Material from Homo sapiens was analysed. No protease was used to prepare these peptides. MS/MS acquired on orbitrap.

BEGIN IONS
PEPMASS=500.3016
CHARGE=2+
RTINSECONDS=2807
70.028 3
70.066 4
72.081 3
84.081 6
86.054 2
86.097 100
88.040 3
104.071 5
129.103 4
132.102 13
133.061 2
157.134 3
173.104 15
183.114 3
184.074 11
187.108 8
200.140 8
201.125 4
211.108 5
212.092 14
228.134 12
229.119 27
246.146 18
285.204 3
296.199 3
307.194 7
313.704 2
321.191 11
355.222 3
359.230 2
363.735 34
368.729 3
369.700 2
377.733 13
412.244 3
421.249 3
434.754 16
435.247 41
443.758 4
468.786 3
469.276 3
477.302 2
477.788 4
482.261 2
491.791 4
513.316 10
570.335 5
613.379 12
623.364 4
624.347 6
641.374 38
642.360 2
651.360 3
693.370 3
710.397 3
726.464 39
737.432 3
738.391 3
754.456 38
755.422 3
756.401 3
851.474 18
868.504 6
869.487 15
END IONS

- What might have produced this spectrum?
  KRVEGALNL
Match confidence: secure
Competing matches: -

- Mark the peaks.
  86.097	immonium L/I
726.464	a7+
754.456	b7+
641.374	b6+
229.119	y2-NH3+
851.474	b8-NH3+
246.146	y2+
434.754	b8++
132.102	y1+
377.733	b7++
228.134	y2-H2O+
613.379	a6+
321.191	b6++
513.316	b4+
868.504	b8+
624.347	b6-NH3+
84.081	immonium K-NH3
570.335	b5+
623.364	b6-H2O+
491.791	prec-NH3++
72.081	immonium V
368.729	b7-H2O++
285.204	b2+
737.432	b7-NH3+
359.230	y3+

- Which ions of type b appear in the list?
  b2, b4, b5, b6, b7 and b8.